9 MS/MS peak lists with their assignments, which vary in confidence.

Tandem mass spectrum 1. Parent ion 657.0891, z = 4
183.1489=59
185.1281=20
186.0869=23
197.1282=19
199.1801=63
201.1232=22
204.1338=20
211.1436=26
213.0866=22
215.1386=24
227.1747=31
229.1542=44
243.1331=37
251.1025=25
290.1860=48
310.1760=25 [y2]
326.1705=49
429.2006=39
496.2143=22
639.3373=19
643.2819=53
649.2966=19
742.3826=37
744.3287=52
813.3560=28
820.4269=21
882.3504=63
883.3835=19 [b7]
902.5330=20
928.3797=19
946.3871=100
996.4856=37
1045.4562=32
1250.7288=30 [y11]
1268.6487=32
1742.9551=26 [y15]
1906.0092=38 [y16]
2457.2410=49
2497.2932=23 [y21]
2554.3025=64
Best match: (cam)-APDELHYTYLDTFGRPVIVAYK
Est. probability: 15%
Could also be: APDELH(cam)YTYLDTFGRPVIVAYK - 10%; APD(cam)ELHYTYLDTFGRPVIVAYK - 5%
Positional isomers that this scan does not fully resolve.

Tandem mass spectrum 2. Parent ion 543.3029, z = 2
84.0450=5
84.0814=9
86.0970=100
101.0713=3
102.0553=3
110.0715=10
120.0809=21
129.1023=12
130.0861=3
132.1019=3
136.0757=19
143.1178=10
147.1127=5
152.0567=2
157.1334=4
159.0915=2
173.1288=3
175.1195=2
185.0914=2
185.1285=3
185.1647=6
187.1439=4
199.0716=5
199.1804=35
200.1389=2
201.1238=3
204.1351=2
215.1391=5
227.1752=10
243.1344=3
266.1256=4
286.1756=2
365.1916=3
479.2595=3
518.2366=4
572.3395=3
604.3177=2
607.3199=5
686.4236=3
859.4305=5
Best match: no confident match

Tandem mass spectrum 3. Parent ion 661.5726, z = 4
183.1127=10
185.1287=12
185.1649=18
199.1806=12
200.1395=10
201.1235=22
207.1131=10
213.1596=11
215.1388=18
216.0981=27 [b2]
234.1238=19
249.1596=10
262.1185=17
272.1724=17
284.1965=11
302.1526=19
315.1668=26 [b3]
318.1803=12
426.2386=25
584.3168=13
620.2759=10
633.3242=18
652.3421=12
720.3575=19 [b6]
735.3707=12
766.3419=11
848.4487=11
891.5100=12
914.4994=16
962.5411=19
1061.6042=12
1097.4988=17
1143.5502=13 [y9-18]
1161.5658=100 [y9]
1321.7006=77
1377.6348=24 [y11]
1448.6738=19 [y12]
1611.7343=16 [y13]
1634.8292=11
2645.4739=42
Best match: TNVLYELAQYASEPSEQEHLH(cam)K
Est. probability: 15%
Could also be: TNVLYELAQYASEPSEQEH(cam)LHK - 15%; TNVLYELAQYASEPSEQE(cam)HLHK - 5%
Positional isomers that this scan does not fully resolve.

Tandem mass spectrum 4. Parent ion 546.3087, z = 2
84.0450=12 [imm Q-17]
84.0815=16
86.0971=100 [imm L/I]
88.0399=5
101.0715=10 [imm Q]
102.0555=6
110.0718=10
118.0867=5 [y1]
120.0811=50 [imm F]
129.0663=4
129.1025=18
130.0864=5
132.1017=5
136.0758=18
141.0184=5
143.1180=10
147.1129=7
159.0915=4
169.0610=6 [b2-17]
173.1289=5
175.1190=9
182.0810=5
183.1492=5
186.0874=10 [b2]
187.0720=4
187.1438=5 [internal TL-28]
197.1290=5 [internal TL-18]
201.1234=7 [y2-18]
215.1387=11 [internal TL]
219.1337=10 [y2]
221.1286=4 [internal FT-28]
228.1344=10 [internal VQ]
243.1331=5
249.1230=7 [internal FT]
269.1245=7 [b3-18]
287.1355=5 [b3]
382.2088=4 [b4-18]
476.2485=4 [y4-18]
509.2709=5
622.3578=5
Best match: GQTLVVQFTV
Est. probability: 55%
Could also be: none in contention

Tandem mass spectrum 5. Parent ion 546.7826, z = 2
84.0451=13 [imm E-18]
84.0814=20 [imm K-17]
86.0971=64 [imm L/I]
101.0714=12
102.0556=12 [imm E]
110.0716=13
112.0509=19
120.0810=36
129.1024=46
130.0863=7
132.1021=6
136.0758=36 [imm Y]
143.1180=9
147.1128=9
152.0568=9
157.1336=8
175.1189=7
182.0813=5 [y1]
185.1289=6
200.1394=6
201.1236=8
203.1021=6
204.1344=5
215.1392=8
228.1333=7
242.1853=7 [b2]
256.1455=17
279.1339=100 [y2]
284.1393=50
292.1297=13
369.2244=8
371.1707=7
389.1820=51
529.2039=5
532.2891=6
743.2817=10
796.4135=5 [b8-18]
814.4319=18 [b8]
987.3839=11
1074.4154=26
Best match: LKVTEGGEPY
Est. probability: 50%
Could also be: none in contention

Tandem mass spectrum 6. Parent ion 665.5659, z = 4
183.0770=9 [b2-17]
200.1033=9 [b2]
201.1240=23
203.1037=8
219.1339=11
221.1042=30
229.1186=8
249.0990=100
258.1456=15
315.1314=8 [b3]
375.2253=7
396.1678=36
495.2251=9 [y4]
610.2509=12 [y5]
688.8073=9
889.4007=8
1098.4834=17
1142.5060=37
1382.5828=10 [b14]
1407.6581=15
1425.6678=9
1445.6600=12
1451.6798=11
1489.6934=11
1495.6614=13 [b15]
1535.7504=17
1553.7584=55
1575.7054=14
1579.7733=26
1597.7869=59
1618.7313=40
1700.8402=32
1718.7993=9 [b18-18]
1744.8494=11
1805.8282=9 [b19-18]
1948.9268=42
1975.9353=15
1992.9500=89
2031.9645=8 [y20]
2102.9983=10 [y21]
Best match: AQDIEAGDGTTSVVIIAGSLLDSC(cam)TK and a calcium ion in place of two protons (+37.947 Da), position not fixed by the fragments
Est. probability: 40%
Could also be: none in contention

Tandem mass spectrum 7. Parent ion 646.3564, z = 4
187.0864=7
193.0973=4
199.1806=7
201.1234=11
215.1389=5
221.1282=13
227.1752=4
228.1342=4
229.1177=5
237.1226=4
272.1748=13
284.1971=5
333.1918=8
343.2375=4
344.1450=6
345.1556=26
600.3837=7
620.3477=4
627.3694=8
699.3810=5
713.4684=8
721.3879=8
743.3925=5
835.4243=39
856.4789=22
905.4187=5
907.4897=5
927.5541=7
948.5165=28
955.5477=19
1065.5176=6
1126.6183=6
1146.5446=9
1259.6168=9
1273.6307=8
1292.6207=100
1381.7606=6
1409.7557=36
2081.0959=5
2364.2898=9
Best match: unassigned

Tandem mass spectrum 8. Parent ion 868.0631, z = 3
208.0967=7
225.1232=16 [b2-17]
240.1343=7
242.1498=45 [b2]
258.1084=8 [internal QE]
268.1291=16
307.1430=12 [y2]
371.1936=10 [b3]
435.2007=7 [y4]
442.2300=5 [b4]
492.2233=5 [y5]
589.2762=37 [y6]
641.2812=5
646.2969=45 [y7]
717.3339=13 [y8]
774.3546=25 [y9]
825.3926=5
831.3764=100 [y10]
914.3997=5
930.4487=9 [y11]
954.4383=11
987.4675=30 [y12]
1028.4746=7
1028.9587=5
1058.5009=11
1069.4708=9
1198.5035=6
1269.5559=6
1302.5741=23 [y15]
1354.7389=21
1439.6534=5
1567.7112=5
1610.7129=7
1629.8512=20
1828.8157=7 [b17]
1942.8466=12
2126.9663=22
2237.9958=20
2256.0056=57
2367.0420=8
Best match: LQEALDAEM(cam)LEDEAGVGGAGPGGAC(cam)K
Est. probability: 35%
Could also be: LQEALD(cam)AEMLEDEAGVGGAGPGGAC(cam)K - 15%; LQEALDAE(cam)MLEDEAGVGGAGPGGAC(cam)K - 10%; LQEALDAEMLE(cam)DEAGVGGAGPGGAC(cam)K - 10%
Positional isomers that this scan does not fully resolve.

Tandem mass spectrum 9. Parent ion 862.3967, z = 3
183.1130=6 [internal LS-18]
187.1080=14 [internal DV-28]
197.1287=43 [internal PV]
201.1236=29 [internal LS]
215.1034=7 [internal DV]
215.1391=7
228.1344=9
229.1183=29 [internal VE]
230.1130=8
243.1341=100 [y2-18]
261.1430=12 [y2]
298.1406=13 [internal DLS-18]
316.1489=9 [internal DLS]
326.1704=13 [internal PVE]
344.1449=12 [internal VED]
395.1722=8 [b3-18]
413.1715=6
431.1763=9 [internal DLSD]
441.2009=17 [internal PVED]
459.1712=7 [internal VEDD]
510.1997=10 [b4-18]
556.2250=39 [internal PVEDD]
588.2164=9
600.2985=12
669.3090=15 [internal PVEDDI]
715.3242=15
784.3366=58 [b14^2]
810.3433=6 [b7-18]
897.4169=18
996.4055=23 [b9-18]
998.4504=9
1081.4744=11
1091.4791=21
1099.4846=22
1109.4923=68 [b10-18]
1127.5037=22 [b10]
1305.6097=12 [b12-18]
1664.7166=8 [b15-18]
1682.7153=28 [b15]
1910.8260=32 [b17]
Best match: EPWDGKDGELPVEDDIDLSDVEL
Est. probability: 60%
Could also be: none in contention

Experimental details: Source species: Mus musculus. Islets (~100 per mouse) lysed in RIPA, ethanol-precipitated, reduced/alkylated (TCEP/CAA), trypsin digested; nanoLC on 50 cm C18 column, 180 min gradient, Q Exactive Plus, top-10 data-dependent HCD, triplicate injections. Peptides were generated by digestion with trypsin. Fragment peaks have been charge-reduced to 1+ wherever their charge could be determined.